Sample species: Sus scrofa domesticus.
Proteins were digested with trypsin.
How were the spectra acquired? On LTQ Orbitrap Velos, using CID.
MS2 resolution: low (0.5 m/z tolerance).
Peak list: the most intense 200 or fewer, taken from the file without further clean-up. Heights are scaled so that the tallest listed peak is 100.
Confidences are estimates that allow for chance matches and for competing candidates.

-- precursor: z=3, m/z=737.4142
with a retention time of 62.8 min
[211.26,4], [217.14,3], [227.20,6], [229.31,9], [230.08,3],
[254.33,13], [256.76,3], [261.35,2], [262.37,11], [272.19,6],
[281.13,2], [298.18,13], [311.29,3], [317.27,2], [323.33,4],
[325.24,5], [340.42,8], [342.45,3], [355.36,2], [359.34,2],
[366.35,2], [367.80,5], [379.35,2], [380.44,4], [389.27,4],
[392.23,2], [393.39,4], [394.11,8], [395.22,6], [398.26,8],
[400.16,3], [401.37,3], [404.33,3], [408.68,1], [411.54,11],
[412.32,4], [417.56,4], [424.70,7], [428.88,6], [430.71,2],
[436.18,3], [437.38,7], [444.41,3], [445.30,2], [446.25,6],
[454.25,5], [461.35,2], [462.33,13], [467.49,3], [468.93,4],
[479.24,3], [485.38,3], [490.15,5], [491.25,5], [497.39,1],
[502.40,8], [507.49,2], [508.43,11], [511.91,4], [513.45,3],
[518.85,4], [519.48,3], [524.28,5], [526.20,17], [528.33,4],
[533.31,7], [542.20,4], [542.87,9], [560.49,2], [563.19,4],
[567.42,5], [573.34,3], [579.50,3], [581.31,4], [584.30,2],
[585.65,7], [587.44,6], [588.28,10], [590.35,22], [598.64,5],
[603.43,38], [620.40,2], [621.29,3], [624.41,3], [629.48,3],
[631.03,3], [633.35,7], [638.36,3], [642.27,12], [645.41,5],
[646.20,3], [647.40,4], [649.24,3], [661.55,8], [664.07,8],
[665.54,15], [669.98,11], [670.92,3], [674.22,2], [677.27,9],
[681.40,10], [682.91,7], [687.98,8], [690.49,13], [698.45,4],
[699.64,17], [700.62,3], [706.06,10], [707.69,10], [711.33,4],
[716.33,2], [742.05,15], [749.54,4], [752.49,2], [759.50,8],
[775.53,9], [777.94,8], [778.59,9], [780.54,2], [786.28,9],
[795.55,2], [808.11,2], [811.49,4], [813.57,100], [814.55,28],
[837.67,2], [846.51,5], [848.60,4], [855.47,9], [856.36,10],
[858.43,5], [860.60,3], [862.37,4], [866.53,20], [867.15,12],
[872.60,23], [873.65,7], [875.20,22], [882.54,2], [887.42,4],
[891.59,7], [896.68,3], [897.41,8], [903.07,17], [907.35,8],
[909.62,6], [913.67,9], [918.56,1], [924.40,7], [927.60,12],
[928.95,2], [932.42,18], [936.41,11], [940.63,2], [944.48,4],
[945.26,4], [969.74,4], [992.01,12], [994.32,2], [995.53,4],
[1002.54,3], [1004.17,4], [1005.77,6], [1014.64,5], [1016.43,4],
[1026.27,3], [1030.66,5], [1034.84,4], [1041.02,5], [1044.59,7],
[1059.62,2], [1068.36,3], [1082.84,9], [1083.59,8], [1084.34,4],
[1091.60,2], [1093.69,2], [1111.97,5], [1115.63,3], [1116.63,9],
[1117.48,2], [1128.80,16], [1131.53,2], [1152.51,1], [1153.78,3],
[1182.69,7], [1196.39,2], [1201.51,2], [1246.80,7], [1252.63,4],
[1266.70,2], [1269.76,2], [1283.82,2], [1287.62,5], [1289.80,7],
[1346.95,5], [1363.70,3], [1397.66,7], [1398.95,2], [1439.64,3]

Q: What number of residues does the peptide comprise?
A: The peptide has 20 residues.

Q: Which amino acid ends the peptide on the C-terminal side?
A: Arginine [R].

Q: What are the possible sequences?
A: SIFNPNKAPINSNPITLTIR
Confidence: confident

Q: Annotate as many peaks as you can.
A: 389.27 = y3 | 462.33 = b4 | 502.40 = y4 | 603.43 = y5 | 642.27 = b12^2 | 669.98 = y12^2 | 690.49 = b13-H2O^2 | 699.64 = b13^2 | 813.57 = y7 | 814.55 = y7 iso1 | 872.60 = b8 | 873.65 = b8 iso1 | 875.20 = y16^2 | 909.62 = y8-H2O | 927.60 = y8 | 932.42 = y17^2 | 1014.64 = y9 | 1128.80 = y10 | 1283.82 = b12

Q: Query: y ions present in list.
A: y3, y4, y5, y7, y8, y9, y10, y12, y16 and y17.

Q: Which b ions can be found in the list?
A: b4, b8, b12 and b13.